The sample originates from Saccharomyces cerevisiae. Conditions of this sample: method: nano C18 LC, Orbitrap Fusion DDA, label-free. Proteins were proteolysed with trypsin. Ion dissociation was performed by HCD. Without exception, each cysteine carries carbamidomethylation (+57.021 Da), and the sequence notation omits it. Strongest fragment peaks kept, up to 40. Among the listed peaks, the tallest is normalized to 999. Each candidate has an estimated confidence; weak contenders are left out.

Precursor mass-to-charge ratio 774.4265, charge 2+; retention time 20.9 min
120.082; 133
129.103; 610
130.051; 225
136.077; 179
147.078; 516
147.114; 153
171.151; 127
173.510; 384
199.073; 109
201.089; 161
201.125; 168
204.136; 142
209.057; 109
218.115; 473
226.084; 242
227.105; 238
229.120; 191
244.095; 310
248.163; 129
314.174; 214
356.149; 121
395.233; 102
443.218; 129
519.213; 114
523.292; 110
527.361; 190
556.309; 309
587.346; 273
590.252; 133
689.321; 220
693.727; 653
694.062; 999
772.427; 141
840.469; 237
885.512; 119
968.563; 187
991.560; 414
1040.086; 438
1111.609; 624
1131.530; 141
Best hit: VEEATQSLYPLIGK (45%) or anything else (55%)
Precursor neutral mass: 1546.838 Da
What each peak is: 129.103: y1-H2O, 229.120: b2, 527.361: y5, 136.077: imm(Y), 201.125: a2, 147.114: y1, 204.136: y2